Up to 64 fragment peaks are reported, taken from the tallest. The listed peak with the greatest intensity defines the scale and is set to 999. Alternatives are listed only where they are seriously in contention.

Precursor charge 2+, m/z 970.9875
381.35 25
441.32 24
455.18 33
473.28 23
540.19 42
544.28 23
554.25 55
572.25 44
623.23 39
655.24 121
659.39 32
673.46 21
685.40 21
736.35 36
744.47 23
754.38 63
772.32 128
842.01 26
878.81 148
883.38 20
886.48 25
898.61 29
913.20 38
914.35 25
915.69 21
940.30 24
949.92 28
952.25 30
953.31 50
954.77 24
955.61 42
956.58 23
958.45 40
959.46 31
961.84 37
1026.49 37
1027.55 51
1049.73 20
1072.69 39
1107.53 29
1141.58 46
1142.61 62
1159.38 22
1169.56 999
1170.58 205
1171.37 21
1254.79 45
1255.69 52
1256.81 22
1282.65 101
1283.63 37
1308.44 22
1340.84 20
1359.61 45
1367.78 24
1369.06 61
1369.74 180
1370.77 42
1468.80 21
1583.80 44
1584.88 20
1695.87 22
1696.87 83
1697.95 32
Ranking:
1) EEVDVSLPWYQTLFSK, 99%
Modified residues: none | Molecular formula: C91H133N19O28 | Mass error: +1.9 ppm | Matched intensity: 58% | Neutral mass: 1939.960 Da | Residues the ladder does not order: Y10-L13, F14-K16
Marked peaks: 381.35 (y3); 455.18 (b4-H2O); 473.28 (b4); 544.28 (a5); 554.25 (b5-H2O); 572.25 (b5); 659.39 (b6); 685.40 (y11^2+); 744.47 (a7); 754.38 (b7-H2O); 772.32 (b7); 842.01 (y14^2+); 886.48 (y7); 1072.69 (y8); 1169.56 (y9); 1170.58 (y9 isotope); 1282.65 (y10); 1283.63 (y10 isotope); 1369.74 (y11); 1370.77 (y11 isotope); 1468.80 (y12); 1583.80 (y13); 1584.88 (y13 isotope)

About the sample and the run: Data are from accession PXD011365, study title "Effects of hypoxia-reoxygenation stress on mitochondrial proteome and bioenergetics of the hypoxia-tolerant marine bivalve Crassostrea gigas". This one is from Magallana gigas. Protein cleavage by trypsin. Fragment masses are of low resolution, good to about 0.5 m/z.